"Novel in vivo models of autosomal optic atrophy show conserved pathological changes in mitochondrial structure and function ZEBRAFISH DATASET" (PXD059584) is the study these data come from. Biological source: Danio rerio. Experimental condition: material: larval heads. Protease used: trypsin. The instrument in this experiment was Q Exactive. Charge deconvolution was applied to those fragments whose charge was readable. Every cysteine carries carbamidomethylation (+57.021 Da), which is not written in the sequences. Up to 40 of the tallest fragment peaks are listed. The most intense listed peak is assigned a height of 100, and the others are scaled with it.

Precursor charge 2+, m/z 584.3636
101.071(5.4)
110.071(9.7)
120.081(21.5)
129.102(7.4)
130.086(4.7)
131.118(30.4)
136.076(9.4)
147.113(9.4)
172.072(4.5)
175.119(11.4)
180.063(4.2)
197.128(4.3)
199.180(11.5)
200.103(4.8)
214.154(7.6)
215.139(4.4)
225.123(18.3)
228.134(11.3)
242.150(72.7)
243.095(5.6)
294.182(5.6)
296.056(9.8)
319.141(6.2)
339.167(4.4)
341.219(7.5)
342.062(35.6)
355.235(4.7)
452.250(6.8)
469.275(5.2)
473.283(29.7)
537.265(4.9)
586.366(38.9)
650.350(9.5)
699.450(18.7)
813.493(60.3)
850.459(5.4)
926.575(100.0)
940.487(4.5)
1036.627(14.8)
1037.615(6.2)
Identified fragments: y1 (175.12); y4 (473.28); y5 (586.37); y6 (699.45); y7 (813.49); y8 (926.58); b2 (242.15); b3 (355.24); b4 (469.28); y9-NH3 (1037.62); b2-NH3 (225.12); b4-NH3 (452.25); a2 (214.15); int IN (228.13); int INI (341.22); imm(Q) (101.07)
Best hit: IQINIIGLQR
Chance of being right: 0.99
Other candidates: n/a
Formula: C52H94N16O14 | Precursor mass error: -0.8 ppm | Intensity explained: 64% | Bond coverage: 6 of 9 | From protein: Titin isoform X1 (ttn.1, A0AC58GHJ4) | Protein's organism: Danio rerio | Precursor neutral mass: 1166.713 Da